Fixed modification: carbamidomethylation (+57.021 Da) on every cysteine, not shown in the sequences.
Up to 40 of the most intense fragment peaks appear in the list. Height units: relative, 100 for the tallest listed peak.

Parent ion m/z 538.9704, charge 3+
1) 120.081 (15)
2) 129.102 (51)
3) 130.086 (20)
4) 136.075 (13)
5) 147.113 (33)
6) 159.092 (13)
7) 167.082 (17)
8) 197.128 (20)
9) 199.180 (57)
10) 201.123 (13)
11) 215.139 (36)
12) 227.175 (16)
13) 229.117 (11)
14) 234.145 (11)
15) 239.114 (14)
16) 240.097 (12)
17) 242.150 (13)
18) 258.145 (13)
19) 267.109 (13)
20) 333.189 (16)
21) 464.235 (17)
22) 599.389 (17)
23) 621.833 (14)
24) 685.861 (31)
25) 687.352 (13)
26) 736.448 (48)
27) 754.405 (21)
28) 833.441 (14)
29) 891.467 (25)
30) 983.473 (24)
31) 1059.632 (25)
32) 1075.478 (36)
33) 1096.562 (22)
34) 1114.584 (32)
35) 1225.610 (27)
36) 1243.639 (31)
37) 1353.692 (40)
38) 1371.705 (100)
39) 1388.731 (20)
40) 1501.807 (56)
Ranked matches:
1. ILQQQLHDLHLEK, probability 0.90
Mods: none
Calculated mass: 1613.8889 Da
Bonds covered: 5 of 12
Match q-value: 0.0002
Protein match: Dynactin subunit 2 (NEMVEDRAFT_v1g242304, A7S251)
Location: 143-155
Neutral mass: 1613.889 Da
What each peak is:
  147.113 y1+
  754.405 y6+
  891.467 y7+
  1388.731 y11+
  1501.807 y12+
  227.175 b2+
  129.102 y1-H2O+
  130.086 y1-NH3+
  258.145 y2-H2O+
  1243.639 y10-NH3+
  621.833 y10-H2O++
  1371.705 y11-NH3+
  685.861 y11-H2O++
  199.180 a2+
  201.123 int(DL-CO)
  229.117 int(DL)
  242.150 int(LQ)

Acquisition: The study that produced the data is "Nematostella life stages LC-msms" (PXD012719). The sample comes from Nematostella vectensis. Proteins were subjected to digestion with trypsin. Run on Q Exactive. The peak lists were processed by MaxQuant, which moves fragments of known charge to their 1+ m/z.